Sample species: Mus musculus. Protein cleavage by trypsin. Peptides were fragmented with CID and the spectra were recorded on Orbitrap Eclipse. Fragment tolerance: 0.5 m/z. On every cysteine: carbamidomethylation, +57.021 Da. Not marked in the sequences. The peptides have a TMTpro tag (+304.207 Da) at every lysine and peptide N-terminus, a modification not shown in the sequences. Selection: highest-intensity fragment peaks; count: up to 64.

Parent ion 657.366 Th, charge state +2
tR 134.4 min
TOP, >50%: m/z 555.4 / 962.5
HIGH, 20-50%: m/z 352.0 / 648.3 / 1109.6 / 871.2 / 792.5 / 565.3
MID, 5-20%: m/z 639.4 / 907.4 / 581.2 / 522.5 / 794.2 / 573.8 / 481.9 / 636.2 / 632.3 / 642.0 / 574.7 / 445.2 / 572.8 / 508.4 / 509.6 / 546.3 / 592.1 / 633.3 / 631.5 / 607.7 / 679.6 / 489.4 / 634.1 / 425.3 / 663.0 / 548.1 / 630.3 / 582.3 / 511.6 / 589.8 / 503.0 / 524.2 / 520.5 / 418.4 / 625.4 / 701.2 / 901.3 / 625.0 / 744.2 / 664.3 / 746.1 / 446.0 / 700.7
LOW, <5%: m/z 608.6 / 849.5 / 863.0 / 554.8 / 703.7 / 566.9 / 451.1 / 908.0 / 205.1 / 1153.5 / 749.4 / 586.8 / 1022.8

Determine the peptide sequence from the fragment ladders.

For precursor m/z 657.366 and charge 2+: neutral mass 1312.717 Da.

Series: y; read from: C-terminus; start: water plus a proton (19.018):
y1 205.1: +186.1 = W
y2 352.0: +146.9 = a gap consistent with F, or M(+15.99)
y? 749.4: +397.4 = residues not identified by this step
Step from the final y ion to the whole peptide (MH+): 564.3 = a gap (could be E + M, or F + L/I, or L/I + M(+15.99), or P + Y, after taking off the terminal +304.21, in either order)

b series, reading in from the N-terminus, initial value a proton (1.007):
b1 418.4: +417.4 = L/I with the terminal +304.21
b2 565.3: +146.9 = F
b3 664.3: +99.0 = V
b4 792.5: +128.2 = Q
b5 849.5: +57.0 = G
b6 962.5: +113.0 = L/I
b7 1109.6: +147.1 = a gap consistent with F, or M(+15.99)
Spacing between the final b ion and MH+ minus water: 186.1 = W

Sequence with mass gaps: LFVQGL{147.1}W. L = Leu or Ile.

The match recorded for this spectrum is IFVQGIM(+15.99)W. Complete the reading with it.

M(+15.99) accounts for the 147.1 gap (calc. 147.035).
The whole peptide comes to 1312.717 Da, against 1312.717 measured.

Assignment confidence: 99%
Ion assignments:
962.5 → b(6)
352.0 → y(2)
648.3 → precursor-18^2
1109.6 → b(7)
792.5 → b(4)
565.3 → b(2)
632.3 → y(5)-18
418.4 → b(1)
664.3 → b(3)
849.5 → b(5)
205.1 → y(1)
749.4 → y(6)